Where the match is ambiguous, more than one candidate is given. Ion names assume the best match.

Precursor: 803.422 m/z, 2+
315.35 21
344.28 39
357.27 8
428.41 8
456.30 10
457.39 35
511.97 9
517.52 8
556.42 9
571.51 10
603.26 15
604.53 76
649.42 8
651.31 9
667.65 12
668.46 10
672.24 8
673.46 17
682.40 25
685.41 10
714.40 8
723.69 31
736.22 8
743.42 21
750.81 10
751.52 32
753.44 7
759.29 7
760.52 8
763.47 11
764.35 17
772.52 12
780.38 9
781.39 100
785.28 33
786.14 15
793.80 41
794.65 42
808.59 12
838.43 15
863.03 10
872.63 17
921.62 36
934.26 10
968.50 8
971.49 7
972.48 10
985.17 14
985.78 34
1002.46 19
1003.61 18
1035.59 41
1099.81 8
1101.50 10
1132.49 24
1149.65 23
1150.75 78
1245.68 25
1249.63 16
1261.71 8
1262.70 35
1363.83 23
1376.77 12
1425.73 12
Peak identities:
- y2, 344.28
- b3, 357.27
- a4, 428.41
- b4, 456.30
- y3, 457.39
- y4, 604.53
- y11-H2O^2, 673.46
- y11^2, 682.40
- b6, 685.41
- y5, 751.52
- b7-H2O, 780.38
- p-H2O^2, 794.65
- y6, 808.59
- b8-NH3, 838.43
- y7, 921.62
- b9, 1002.46
- y8, 1035.59
- b10, 1149.65
- y9, 1150.75
- b11-NH3, 1245.68
- y10, 1249.63
- b11, 1262.70
- y11, 1363.83
- b12, 1425.73
Leading candidate: IENVDNLGFFIYR(+6), near certain
Mods: a heavy SILAC label on R13
Calculated mass: 1604.8294 Da
Matched intensity: 50%
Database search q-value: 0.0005
Organism: Mus musculus
Residues the ladder does not order: I1-E2

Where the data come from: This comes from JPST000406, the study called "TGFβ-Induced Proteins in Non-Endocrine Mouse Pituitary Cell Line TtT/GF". The sample analysed here came from Mus musculus. Conditions of this sample: strain: TtT/GF; material: cultured cells; silac mix: vehicle (light) and SB431542 TGFβ receptor I inhibitor (heavy); fraction: fraction 3. The digestion used trypsin. Instrument: LTQ Orbitrap. Fragment masses are of low resolution, good to about 0.5 m/z.